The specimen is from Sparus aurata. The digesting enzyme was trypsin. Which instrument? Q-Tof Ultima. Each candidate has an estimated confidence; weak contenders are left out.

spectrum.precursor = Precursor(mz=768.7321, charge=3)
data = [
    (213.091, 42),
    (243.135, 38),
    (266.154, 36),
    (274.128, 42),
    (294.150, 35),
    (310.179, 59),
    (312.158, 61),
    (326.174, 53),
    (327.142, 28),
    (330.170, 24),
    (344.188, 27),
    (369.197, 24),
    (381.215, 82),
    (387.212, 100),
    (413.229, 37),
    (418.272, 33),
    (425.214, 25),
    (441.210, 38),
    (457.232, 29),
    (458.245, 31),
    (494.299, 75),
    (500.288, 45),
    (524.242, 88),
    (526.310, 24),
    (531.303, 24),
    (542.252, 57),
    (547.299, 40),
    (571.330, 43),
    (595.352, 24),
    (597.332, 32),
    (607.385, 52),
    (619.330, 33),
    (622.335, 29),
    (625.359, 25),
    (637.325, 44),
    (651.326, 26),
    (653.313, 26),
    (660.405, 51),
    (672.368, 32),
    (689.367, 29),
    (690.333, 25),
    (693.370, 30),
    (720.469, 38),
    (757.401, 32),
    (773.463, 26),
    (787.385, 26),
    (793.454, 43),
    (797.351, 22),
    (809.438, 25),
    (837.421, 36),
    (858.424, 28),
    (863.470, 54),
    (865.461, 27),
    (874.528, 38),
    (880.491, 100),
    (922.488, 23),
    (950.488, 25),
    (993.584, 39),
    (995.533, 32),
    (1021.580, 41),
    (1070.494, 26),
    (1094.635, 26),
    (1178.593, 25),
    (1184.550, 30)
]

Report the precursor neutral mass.
The value is 2303.174 Da, the product of (m/z − 1.00728) and 3.

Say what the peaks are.
418.272	y(4)
547.299	y(5)
660.405	y(6)
773.463	y(7)
874.528	y(8)
1021.580	y(9)
672.368	b(6)
787.385	b(7)
858.424	b(8)
1070.494	b(10)
1184.550	b(11)

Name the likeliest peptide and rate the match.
{"AKLEETDAPDNVFTILESLAK": "firm"}

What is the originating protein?
Ependymin-like 1 (LOC115570712, A0A671VR30), residues 156 to 176.

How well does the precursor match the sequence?
Against the calculated m/z of 768.7372, the error is -6.6 ppm.

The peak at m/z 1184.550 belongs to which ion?
The annotation at m/z 1184.550 is b(11), which stands for the first 11 residues (AKLEETDAPDN), charge 1+.